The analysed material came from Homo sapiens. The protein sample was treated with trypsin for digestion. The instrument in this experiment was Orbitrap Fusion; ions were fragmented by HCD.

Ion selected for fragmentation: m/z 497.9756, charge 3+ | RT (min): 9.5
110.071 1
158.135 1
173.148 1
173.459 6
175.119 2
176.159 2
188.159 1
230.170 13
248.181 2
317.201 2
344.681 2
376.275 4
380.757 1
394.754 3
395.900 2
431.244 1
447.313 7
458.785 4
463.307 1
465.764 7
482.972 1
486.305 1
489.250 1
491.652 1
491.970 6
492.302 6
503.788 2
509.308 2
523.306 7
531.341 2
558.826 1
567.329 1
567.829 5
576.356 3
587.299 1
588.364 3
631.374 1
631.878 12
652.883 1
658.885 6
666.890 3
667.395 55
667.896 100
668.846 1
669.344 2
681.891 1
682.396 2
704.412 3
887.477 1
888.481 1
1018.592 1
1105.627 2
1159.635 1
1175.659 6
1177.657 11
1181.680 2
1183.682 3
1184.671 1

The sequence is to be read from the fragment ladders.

In neutral form, the 3+ precursor at m/z 497.9756 has a mass of 1490.905 Da.

Starting from water plus a proton (19.018), the y series reads from the C-terminus:
y1 376.275: +357.257 = K(+229.16)
y2 447.313: +71.038 = A
y3 576.356: +129.043 = E
y4 704.412: +128.056 = Q
Final y -> MH+: 787.50 = residues left unassigned

From a start of one proton (1.007), the b ions read from the N-terminal end:
b1 317.201: +316.194 = S with the terminal +229.16
b2 431.244: +114.043 = N

b 431.244 plus y 704.412 differs from the neutral mass plus two protons by 357.26 = K(+229.16)

Spectrum assigned to [TMT6plex]-SNK[TMT6plex]QEAK[TMT6plex] (calc. 1490.903 Da).

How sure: 99%
Fragment ions: 230.170 cleaved tag | 317.201 b1 | 376.275 y1 | 394.754 b3 2+ | 431.244 b2 | 447.313 y2 | 458.785 b4 2+ | 491.970 precursor-H2O 3+ | 492.302 precursor-NH3 3+ | 523.306 b5 2+ | 531.341 y5 2+ | 558.826 b6 2+ | 576.356 y3 | 588.364 y6 2+ | 704.412 y4